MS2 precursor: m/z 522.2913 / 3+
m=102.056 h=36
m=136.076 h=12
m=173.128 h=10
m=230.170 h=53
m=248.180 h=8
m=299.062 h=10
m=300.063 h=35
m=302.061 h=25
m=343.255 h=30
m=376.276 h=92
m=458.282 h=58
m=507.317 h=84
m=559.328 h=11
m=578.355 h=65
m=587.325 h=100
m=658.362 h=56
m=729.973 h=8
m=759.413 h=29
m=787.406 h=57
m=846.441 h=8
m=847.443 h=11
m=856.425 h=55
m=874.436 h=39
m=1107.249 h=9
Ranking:
- (+229.16)-LDEAESLAMK(+229.16) | very high, 99%
Modifications: a TMT 6/10/11-plex tag on the N-terminus and a TMT 6/10/11-plex tag on K10; Chemical formula: C62[13C]8H119N13[15N]2O22S; Calculated mass: 1563.8584 Da; Intensity explained: 86%; Taxon: Danio rerio; Neutral mass: 1563.852 Da; Residues whose order the peaks leave open: none
Interpreted peaks:
m=102.056 h=36 = imm(E)
m=136.076 h=12 = ?
m=173.128 h=10 = ?
m=230.170 h=53 = tag ion
m=248.180 h=8 = ?
m=299.062 h=10 = ?
m=300.063 h=35 = ?
m=302.061 h=25 = ?
m=343.255 h=30 = b(1)
m=376.276 h=92 = y(1)
m=458.282 h=58 = b(2)
m=507.317 h=84 = y(2)
m=559.328 h=11 = a(3)
m=578.355 h=65 = y(3)
m=587.325 h=100 = b(3)
m=658.362 h=56 = b(4)
m=729.973 h=8 = ?
m=759.413 h=29 = a(5)
m=787.406 h=57 = b(5)
m=846.441 h=8 = a(6)
m=847.443 h=11 = ?
m=856.425 h=55 = b(6)-H2O
m=874.436 h=39 = b(6)
m=1107.249 h=9 = ?

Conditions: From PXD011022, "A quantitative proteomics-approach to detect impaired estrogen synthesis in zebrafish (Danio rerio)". The sample is from Danio rerio. The peptides result from digestion with trypsin. Instrument = Q Exactive.